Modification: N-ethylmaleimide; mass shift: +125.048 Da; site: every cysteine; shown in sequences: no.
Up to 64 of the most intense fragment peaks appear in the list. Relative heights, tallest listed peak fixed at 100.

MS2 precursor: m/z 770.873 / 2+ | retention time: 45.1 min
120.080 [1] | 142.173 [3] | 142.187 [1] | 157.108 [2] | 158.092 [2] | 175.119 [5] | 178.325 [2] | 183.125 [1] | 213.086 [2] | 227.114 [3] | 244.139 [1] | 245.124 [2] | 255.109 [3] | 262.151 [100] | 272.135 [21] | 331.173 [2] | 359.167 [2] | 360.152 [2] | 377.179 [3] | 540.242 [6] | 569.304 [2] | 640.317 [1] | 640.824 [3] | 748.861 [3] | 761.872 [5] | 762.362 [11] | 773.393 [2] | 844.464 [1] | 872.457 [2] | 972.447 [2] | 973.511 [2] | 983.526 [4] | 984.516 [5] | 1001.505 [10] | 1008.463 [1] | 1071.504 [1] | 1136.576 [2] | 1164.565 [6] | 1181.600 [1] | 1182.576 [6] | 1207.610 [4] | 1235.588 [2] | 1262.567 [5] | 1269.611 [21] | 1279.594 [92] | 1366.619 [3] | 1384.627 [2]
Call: RDPTVGFVEYN(deam)SR
Certainty: 0.99
Modified residues: deamidation on N11 | Calculated mass: 1539.7318 Da | Matched intensity: 89% | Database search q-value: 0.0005 | Measured neutral mass: 1539.731 Da | Residues the ladder does not order: P3-T4, G6-F7
Peak assignments: 120.080 is imm F; 157.108 is y1-H2O; 158.092 is y1-NH3; 175.119 is y1; 213.086 is int. DP; 244.139 is a2; 245.124 is y2-NH3; 255.109 is b2-NH3; 262.151 is y2; 272.135 is b2; 359.167 is y3-H2O; 360.152 is y3-NH3; 377.179 is y3; 540.242 is y4; 569.304 is b5; 761.872 is prec-H2O^2+; 762.362 is prec-NH3^2+; 773.393 is b7; 844.464 is a8; 872.457 is b8; 972.447 is y8; 973.511 is a9; 1001.505 is b9; 1071.504 is y9; 1136.576 is a10; 1164.565 is b10; 1262.567 is b11-NH3; 1269.611 is y11; 1279.594 is b11; 1366.619 is b12; 1384.627 is y12

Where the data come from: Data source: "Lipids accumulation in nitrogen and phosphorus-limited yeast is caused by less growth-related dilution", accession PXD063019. The study covers Yarrowia lipolytica and Rhodotorula toruloides. Experimental condition: strain: IFO0880; material: cells; method: label-free data-dependent acquisition, Orbitrap Fusion Lumos. Digest: trypsin. MS/MS fragmentation: HCD.